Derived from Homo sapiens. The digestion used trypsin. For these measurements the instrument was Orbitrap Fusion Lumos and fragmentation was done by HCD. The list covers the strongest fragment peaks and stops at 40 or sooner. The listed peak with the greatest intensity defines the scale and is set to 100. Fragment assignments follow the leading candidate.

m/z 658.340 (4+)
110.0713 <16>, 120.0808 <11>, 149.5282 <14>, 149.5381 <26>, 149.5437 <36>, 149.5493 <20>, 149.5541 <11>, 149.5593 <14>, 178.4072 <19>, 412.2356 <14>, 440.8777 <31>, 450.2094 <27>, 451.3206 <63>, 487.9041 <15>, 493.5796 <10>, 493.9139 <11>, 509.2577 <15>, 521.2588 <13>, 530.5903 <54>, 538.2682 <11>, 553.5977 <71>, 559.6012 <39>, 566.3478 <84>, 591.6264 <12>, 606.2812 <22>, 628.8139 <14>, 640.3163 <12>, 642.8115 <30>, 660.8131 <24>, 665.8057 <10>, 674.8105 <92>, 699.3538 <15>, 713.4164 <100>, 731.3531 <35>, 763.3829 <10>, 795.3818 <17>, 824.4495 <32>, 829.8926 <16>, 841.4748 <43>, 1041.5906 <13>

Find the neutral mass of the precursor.
(m/z − 1.00728) × 4 = 2629.331 Da.

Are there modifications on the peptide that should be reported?
Yes. Modification(s): a TMTpro tag on the N-terminus, oxidation on M5 and a TMTpro tag on K16.

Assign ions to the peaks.
y1 +K[TMTpro]: 451.3206
y2 +D: 566.3478
y3 +F: 713.4164
y4 +Q: 841.4748
y6 +SL: 1041.5906
b7^2+: 606.2812
b8^2+ +H: 674.8105
b8^3+: 450.2094
b9^2+ +L: 731.3531
b9^3+: 487.9041
b10^2+ +Q: 795.3818
b10^3+: 530.5903
b11^3+ +S: 559.6012
y4-NH3: 824.4495
y4-H2O^2+: 412.2356
b8-H2O^2+: 665.8057
b11-H2O^2+: 829.8926
imm(H): 110.0713
imm(F): 120.0808

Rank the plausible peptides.
[TMTpro]-ERDEM[Oxidation]ETHLQSLQFDK[TMTpro]
Conf.: 99%